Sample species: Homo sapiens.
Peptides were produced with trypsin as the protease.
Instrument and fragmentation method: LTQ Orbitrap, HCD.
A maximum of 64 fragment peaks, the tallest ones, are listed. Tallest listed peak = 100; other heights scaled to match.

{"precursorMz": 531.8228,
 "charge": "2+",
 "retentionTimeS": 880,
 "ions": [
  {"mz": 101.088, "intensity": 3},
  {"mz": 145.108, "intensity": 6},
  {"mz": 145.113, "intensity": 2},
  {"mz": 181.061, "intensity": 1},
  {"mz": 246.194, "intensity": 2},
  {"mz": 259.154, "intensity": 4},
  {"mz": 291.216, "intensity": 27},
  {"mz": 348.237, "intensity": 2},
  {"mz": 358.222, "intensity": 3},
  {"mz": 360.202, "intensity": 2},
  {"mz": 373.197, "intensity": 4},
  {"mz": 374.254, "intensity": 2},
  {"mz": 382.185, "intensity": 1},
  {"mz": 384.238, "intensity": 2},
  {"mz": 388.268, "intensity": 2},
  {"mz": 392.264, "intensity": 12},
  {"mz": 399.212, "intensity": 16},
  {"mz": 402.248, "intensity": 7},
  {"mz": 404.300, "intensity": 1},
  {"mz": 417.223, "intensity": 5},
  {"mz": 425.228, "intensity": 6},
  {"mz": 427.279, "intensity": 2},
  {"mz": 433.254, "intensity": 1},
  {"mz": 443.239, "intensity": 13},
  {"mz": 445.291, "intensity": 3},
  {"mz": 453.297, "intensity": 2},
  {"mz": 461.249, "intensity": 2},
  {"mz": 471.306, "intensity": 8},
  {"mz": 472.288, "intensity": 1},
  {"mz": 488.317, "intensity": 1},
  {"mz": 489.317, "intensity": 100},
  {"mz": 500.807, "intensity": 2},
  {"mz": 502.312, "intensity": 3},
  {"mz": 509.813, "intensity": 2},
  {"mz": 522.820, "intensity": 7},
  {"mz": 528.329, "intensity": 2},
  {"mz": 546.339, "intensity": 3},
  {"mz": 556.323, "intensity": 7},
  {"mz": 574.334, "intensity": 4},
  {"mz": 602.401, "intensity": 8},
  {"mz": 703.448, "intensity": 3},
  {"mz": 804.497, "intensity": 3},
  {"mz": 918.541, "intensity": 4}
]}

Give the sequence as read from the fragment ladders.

The precursor ion at m/z 531.8228 carries charge 2+, so its neutral mass is 1061.631 Da.

y-ion series, C-terminus onward, starting at 19.018 (water plus a proton):
y1 291.216: +272.198 = K(+144.10)
y2 392.264: +101.048 = T
y3 489.317: +97.053 = P
y4 602.401: +113.084 = L/I
y5 703.448: +101.047 = T
y6 804.497: +101.049 = T
Delta mass, final y ion to intact peptide (MH+): 258.14 = N with the terminal +144.10

The b-ion series, read from the N-terminus, with a start of 1.007 (one proton):
b1 259.154: +258.147 = N with the terminal +144.10
b2 360.202: +101.048 = T
b3 461.249: +101.047 = T
b4 574.334: +113.085 = L/I
Mass difference, last b ion to MH+ minus H2O: 470.29 = an open gap

Match = [+144.1021]-NTTIPTK[+144.1021], mass (calc.) = 1061.632 Da. These steps cannot tell L from I.

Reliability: 0.99
Fragment annotation: y1+ = 291.216, y2+ = 392.264, y3+ = 489.317, y4+ = 602.401, y5+ = 703.448, y6+ = 804.497, b1+ = 259.154, b2+ = 360.202, b3+ = 461.249, b4+ = 574.334, y2-H2O+ = 374.254, y3-H2O+ = 471.306, y3-NH3+ = 472.288, b3-H2O+ = 443.239, b4-H2O+ = 556.323, a3+ = 433.254, a4+ = 546.339, p-H2O++ = 522.820